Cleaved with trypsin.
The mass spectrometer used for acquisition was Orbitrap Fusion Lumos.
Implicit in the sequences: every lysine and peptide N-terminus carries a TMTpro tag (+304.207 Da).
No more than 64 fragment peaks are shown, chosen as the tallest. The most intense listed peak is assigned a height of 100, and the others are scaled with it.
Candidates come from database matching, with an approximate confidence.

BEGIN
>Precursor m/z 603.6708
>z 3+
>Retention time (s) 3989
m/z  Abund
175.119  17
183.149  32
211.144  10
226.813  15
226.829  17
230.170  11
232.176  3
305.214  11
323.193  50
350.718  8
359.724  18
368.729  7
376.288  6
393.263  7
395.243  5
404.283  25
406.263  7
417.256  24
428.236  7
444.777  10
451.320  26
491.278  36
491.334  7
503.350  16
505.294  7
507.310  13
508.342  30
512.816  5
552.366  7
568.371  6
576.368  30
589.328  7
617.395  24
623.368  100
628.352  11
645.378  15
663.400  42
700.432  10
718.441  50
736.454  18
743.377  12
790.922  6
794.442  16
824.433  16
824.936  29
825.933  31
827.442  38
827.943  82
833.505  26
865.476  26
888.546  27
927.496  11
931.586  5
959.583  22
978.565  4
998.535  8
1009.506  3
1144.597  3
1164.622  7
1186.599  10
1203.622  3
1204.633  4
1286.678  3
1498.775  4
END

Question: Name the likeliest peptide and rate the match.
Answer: TTVGMALADSLNRR
Probability correct: 99%

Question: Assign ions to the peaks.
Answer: y5++ 323.193 | b4+ 663.400 | b6+ 865.476 | y1+ 175.119 | b5+ 794.442 | y5+ 645.378 | b2+ 507.310 | y6-NH3+ 743.377 | y5-NH3+ 628.352 | tag ion 305.214 | y8-NH3+ 927.496 | y11-NH3+ 1186.599 | y9-NH3+ 998.535 | b1+ 406.263 | b9+ 1164.622 | y3-NH3+ 428.236 | b7+ 978.565 | y11+ isotope 1204.633 | y11+ 1203.622

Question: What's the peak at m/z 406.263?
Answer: The identity of the m/z 406.263 peak is b1+: the first residue (T), charge 1+.

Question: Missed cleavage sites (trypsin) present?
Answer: 1, on the C-terminal side of R13.